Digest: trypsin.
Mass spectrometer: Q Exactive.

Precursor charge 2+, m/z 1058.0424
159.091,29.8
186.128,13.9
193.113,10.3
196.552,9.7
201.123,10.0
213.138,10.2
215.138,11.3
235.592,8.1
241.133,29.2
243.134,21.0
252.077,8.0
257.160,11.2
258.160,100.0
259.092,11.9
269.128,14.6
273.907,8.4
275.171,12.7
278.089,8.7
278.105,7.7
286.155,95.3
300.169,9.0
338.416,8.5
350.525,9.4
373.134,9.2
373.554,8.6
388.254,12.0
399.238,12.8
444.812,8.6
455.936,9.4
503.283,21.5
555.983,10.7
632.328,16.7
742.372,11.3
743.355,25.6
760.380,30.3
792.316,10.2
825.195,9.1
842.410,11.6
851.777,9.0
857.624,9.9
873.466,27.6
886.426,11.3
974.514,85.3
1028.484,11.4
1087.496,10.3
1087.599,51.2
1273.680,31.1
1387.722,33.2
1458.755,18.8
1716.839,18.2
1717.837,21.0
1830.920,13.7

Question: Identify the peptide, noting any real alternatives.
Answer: {"WVIEEANWLTLQEDIQK": "confident"}

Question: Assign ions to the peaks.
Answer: 159.091 is immonium W; 215.138 is internal LT; 243.134 is internal IE; 257.160 is y2-H2O; 258.160 is a2; 259.092 is internal EE; 275.171 is y2; 286.155 is b2; 300.169 is internal WL; 373.134 is internal QED; 388.254 is y3; 399.238 is b3; 503.283 is y4; 632.328 is y5; 742.372 is y6-H2O; 743.355 is y6-NH3; 760.380 is y6; 842.410 is b7; 873.466 is y7; 974.514 is y8; 1028.484 is b8; 1087.599 is y9; 1273.680 is y10; 1387.722 is y11; 1458.755 is y12; 1716.839 is y14; 1717.837 is y14+i

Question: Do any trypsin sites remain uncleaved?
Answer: No site was missed.